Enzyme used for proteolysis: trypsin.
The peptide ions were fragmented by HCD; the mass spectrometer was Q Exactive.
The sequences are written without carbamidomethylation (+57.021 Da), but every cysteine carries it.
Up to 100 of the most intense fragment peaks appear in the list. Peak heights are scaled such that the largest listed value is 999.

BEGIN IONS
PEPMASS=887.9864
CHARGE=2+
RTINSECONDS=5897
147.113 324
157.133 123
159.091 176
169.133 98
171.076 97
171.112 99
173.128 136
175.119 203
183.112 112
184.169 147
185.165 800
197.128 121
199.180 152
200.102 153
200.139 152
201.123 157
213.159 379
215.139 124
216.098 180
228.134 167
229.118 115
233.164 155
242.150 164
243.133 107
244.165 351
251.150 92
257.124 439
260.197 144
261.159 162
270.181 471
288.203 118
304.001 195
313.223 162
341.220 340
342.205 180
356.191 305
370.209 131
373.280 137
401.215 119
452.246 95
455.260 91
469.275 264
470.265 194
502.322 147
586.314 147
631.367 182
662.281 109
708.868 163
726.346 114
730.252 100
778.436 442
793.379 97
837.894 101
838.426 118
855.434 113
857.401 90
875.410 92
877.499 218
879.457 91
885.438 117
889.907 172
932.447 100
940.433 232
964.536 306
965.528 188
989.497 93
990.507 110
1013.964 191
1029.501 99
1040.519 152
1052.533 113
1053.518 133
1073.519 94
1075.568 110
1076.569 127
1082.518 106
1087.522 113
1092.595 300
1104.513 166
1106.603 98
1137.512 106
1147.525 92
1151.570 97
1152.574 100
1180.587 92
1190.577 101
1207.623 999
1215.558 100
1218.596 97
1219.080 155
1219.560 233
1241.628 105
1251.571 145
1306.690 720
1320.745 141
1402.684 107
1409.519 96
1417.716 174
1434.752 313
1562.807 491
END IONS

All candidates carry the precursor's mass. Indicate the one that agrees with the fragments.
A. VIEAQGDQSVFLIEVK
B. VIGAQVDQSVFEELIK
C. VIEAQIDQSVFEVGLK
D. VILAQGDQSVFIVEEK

The answer is B, VIGAQVDQSVFEELIK. Matched b and y ions by option: 4 for A, 18 for B, 5 for C and 3 for D.

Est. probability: 99%
Fragment assignments: 147.113 = y1 | 171.112 = IG internal | 185.165 = a2 | 200.102 = AQ internal | 200.139 = QV-CO internal | 213.159 = b2 | 215.139 = EL-CO internal | 216.098 = QS internal | 228.134 = QV internal | 242.150 = IGA internal | 243.133 = EL internal | 257.124 = GAQ internal | 260.197 = y2 | 270.181 = b3 | 313.223 = a4 | 341.220 = b4 | 356.191 = GAQV internal | 370.209 = IGAQ internal | 373.280 = y3 | 452.246 = b5-NH3 | 469.275 = b5 | 502.322 = y4 | 631.367 = y5 | 708.868 = y12-H2O²⁺ | 778.436 = y6 | 877.499 = y7 | 964.536 = y8 | 1075.568 = y9-NH3 | 1076.569 = y9-NH3 13C | 1092.595 = y9 | 1207.623 = y10 | 1306.690 = y11 | 1402.684 = b13 | 1417.716 = y12-NH3 | 1434.752 = y12 | 1562.807 = y14